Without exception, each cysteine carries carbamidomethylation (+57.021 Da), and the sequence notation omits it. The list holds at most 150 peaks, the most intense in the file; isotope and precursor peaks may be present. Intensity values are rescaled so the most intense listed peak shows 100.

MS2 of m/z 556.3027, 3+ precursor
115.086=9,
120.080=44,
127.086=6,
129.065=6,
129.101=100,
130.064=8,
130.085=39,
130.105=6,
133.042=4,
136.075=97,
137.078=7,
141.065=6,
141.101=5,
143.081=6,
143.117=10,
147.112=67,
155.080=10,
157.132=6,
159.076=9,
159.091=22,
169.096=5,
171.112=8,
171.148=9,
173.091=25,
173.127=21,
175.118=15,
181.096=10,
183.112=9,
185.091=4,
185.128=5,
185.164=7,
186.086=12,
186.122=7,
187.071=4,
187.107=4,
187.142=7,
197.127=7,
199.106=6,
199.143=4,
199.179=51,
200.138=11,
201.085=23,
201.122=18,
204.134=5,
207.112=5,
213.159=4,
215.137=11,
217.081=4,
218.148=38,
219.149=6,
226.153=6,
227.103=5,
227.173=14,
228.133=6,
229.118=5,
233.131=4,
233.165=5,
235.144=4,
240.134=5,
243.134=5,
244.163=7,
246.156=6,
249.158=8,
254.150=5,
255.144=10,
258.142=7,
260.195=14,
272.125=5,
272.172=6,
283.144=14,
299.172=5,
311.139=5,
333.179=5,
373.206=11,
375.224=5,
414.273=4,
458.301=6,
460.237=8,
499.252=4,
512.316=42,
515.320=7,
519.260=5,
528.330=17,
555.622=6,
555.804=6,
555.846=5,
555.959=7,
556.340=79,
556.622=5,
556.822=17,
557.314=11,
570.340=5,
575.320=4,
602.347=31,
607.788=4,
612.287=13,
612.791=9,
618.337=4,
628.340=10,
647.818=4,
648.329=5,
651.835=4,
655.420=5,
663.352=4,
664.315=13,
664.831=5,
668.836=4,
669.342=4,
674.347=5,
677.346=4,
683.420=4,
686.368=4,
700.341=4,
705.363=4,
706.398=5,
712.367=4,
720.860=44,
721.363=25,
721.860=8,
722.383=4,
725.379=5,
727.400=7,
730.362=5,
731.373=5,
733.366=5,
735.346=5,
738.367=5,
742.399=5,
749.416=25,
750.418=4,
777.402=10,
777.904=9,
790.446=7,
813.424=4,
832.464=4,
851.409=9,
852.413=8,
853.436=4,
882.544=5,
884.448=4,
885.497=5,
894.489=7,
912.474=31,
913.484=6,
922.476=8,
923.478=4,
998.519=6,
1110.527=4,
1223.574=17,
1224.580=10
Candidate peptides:
  LILLRHGESEWN(+0.98)AK (very high)
Theoretical neutral mass: 1665.8839 Da
Error: +1.4 ppm
Matched peaks: y1 147.11 | y2 218.15 | y3 333.18 | y4 519.26 | y11++ 664.32 | y12++ 720.86 | y13++ 777.40 | b2 227.17 | b12++ 725.38 | y1-H2O 129.10 | y1-NH3 130.09 | y2-H2O 200.14 | y2-NH3 201.12 | a2 199.18 | immonium W 159.09 | y1-H2O M+1 130.11 | y2 M+1 219.15 | y12++ M+1 721.36 | y12++ M+2 721.86 | y13++ M+1 777.90

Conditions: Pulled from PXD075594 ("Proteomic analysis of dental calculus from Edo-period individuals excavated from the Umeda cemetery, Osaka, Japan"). Experimental condition: organism: Homo sapiens; material: dental calculus (archaeological). Cleaved with trypsin. The peptide ions were fragmented by HCD; the mass spectrometer was Q Exactive Plus.